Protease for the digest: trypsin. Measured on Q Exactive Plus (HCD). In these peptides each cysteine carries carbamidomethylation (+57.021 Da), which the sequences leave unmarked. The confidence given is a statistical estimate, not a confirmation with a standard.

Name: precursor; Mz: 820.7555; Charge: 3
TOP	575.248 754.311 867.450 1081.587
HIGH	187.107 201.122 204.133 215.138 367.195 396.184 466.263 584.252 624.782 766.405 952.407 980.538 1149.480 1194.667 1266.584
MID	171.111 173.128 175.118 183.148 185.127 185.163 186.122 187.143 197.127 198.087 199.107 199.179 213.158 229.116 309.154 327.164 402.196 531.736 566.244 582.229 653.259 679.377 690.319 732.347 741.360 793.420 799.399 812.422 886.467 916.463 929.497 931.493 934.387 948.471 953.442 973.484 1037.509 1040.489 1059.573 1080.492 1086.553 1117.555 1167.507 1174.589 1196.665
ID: M(ox)YRN(deam)ATPTQSVLTITSNVVYGK
Estimated confidence: 0.95
Mods: oxidation on M1 and deamidation on N4 | Chemical formula: C107H174N28O36S | Monoisotopic mass: 2459.2366 Da | Explained intensity: 73% | Measured neutral mass: 2459.245 Da | Order not fixed by the main ion series: M1-N4, P7-T8, G21-K22
Fragment matches: 171.111 -> internal TP-CO, 185.163 -> internal VL-CO, 186.122 -> y2-H2O, 187.107 -> y2-NH3, 187.143 -> internal LT-CO, 197.127 -> internal LT-H2O, 199.107 -> internal TP, 204.133 -> y2, 213.158 -> internal VL, 215.138 -> internal LT, 309.154 -> internal PTQ-H2O, 327.164 -> internal PTQ, 367.195 -> y3, 402.196 -> internal TSNV, 466.263 -> y4, 531.736 -> b9-H2O²⁺, 575.248 -> b10-H2O²⁺, 582.229 -> b4, 584.252 -> b10²⁺, 624.782 -> b11-H2O²⁺, 653.259 -> b5, 679.377 -> y6, 690.319 -> b12²⁺, 732.347 -> b13-NH3²⁺, 754.311 -> b6, 766.405 -> y7, 867.450 -> y8, 931.493 -> y18-NH3²⁺, 934.387 -> b8-H2O, 948.471 -> b17²⁺, 952.407 -> b8, 980.538 -> y9, 1080.492 -> b9, 1081.587 -> y10, 1149.480 -> b10-H2O, 1167.507 -> b10, 1194.667 -> y11, 1266.584 -> b11